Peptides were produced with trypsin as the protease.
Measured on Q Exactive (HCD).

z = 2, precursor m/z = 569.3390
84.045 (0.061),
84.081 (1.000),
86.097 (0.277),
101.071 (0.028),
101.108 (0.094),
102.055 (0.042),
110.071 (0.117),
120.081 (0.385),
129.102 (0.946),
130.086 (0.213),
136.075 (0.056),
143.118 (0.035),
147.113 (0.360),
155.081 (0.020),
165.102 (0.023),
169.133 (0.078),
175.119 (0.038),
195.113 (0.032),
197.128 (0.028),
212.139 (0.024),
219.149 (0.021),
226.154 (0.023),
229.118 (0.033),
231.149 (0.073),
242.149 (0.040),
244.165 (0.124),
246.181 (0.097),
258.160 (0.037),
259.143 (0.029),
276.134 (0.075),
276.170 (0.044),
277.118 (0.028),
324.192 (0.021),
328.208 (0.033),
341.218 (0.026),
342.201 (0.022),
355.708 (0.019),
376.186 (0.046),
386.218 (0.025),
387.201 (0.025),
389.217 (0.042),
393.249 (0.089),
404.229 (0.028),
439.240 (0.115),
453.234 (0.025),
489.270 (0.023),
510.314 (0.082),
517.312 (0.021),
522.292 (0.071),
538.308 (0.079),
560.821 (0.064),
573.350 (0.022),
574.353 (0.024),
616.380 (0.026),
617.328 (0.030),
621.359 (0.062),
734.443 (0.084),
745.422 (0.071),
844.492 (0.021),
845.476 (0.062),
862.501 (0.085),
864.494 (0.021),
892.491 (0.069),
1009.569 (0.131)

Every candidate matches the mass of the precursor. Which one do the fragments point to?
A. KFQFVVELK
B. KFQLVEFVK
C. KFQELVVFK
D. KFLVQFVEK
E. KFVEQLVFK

Select B (KFQLVEFVK). Series b and y, matched ions: 6 for A, 14 for B, 9 for C, 6 for D and 7 for E.

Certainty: 99%
Annotated peaks: 147.113 [y1], 246.181 [y2], 393.249 [y3], 522.292 [y4], 621.359 [y5], 734.443 [y6], 862.501 [y7], 1009.569 [y8], 276.170 [b2], 404.229 [b3], 517.312 [b4], 616.380 [b5], 745.422 [b6], 892.491 [b7], 129.102 [y1-H2O], 130.086 [y1-NH3], 844.492 [y7-H2O], 845.476 [y7-NH3], 258.160 [b2-H2O], 259.143 [b2-NH3], 386.218 [b3-H2O], 387.201 [b3-NH3], 101.108 [a1], 864.494 [a7], 560.821 [precursor-NH3^2], 229.118 [int. VE], 242.149 [int. QL], 276.134 [int. FQ], 277.118 [int. EF], 324.192 [int. LVE-H2O], 341.218 [int. QLV], 342.201 [int. LVE], 376.186 [int. VEF], 389.217 [int. FQL], 489.270 [int. LVEF], 84.045 [Imm-E-H2O], 84.081 [Imm-K-NH3], 86.097 [Imm-L/I], 101.071 [Imm-Q], 102.055 [Imm-E], 120.081 [Imm-F]